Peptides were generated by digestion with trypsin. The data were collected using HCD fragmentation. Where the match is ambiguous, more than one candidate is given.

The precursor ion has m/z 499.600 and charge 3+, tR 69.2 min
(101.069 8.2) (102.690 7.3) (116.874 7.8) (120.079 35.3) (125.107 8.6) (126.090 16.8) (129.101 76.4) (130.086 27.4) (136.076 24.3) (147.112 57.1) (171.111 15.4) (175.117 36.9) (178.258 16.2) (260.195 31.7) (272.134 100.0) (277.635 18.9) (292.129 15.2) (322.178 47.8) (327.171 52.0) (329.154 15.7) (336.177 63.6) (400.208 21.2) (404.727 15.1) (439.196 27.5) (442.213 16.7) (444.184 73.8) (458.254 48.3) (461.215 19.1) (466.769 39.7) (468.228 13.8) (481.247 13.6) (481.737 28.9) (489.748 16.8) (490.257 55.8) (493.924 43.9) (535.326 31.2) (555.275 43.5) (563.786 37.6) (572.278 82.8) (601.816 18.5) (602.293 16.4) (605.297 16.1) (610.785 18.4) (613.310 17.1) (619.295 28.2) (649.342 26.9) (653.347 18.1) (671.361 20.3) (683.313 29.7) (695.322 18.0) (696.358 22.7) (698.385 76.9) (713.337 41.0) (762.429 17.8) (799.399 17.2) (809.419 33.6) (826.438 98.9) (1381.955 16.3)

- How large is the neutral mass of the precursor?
  It comes to 1495.778 Da, via (m/z − 1.00728) × 3.

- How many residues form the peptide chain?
  The peptide is 12 residues long.

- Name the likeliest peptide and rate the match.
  {"RN(+0.98)GDKVQYFQIK": 0.99}

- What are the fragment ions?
  - immonium Q, 101.069
- immonium F, 120.079
- y1-H2O, 129.101
- y1-NH3, 130.086
- immonium Y, 136.076
- y1, 147.112
- y2, 260.195
- b2, 272.134
- b5-H2O++, 277.635
- internal QY, 292.129
- b6-H2O++, 327.171
- b3, 329.154
- b6++, 336.177
- b7++, 400.208
- internal QYF, 439.196
- b4, 444.184
- b8++, 481.737
- p-NH3+++, 493.924
- y4, 535.326
- b9++, 555.275
- b5, 572.278
- b10-NH3++, 610.785
- b10++, 619.295
- b6-H2O, 653.347
- y5, 698.385
- b7, 799.399
- y6-NH3, 809.419
- y6, 826.438